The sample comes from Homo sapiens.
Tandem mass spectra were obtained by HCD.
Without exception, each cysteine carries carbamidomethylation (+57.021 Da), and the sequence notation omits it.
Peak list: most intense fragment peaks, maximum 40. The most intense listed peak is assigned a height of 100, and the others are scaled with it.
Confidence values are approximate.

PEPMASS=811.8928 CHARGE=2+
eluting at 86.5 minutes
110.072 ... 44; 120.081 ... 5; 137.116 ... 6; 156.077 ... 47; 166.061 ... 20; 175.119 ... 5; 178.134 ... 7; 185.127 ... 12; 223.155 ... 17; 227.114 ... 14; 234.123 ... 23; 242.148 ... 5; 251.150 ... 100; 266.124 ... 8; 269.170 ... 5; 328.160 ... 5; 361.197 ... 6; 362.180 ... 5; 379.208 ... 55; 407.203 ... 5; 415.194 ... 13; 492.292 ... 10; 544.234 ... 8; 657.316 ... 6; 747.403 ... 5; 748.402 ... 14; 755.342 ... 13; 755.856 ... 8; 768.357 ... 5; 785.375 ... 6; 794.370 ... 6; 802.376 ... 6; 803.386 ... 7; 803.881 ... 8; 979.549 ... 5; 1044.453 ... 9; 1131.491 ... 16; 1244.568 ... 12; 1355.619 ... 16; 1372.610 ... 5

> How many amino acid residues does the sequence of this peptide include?
The peptide is 15 residues long.

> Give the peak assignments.
156.077  y1 +H
227.114  y2 +A
328.160  y3 +T
415.194  y4 +S
544.234  y5 +E
657.316  y6 +L
785.375  y7 +Q
1044.453  y10 +GSD
1131.491  y11 +S
1244.568  y12 +L
1372.610  y13 +Q
755.342  y14^2 +H
251.150  b2 +LH
379.208  b3 +Q
492.292  b4 +L
768.357  y7-NH3
1355.619  y13-NH3
361.197  b3-H2O
362.180  b3-NH3
223.155  a2
803.386  prec-NH3^2
242.148  internal QL
266.124  internal HQ
110.072  imm H
803.881  prec-NH3^2+i

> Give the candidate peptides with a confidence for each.
LHQLSGSDQLESTAH
Confidence: 99%

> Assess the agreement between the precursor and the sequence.
Taking 811.8921 as the calculated m/z, the error equals +0.9 ppm.

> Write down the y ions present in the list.
y1, y2, y3, y4, y5, y6, y7, y10, y11, y12, y13 and y14.

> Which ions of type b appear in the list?
b2, b3 and b4.

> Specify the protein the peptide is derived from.
C-Jun-amino-terminal kinase-interacting protein 4 (SPAG9, O60271), residues 179 to 193.